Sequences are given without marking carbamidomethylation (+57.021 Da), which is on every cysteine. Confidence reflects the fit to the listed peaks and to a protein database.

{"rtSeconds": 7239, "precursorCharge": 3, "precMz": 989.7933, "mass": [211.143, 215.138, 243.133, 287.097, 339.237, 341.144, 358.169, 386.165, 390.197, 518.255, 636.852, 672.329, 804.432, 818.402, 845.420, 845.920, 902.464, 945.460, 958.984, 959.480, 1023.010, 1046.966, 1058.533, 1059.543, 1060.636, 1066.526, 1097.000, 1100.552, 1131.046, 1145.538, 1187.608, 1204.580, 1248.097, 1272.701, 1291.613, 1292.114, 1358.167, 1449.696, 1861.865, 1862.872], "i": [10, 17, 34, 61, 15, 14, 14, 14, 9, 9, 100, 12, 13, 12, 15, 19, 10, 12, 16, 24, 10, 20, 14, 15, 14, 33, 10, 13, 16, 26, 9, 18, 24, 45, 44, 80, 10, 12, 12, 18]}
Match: DGNVSSFESQNINGMDPDVVVSTRPFR - probable, 90%
Calculated mass: 2966.3828 Da | Precursor error: -8.3 ppm | Matched intensity: 58% | Cleavages seen: 10 of 26 | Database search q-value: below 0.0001 | Species: Sparus aurata | Measured neutral mass: 2966.358 Da | Residues whose order the peaks leave open: D1-N3, N11-I12, N13-D16, P17-R27
Peaks accounted for: {"1272.701": "y11", "636.852": "y11++", "845.420": "y15++", "958.984": "y17++", "1023.010": "y18++", "1066.526": "y19++", "1131.046": "y20++", "1204.580": "y21++", "1248.097": "y22++", "1291.613": "y23++", "287.097": "b3", "386.165": "b4", "358.169": "a4", "845.920": "y15++ isotope", "1292.114": "y23++ isotope"}
Apparently also in the isolation window: IEYASAFSQTAAGGQGDVPLKPEEFTIGESTVTHTEGK/4 at m/z 988.98, with b2 243.133, y6 672.329, y9 959.480, y11 1145.538, y17 1861.865

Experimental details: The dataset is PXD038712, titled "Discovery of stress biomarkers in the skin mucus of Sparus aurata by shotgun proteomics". Sample source (organism): Sparus aurata. The sample: material: skin mucus; treatment: hypoxia. The protease here was trypsin. Mass spectrometer used: Q Exactive.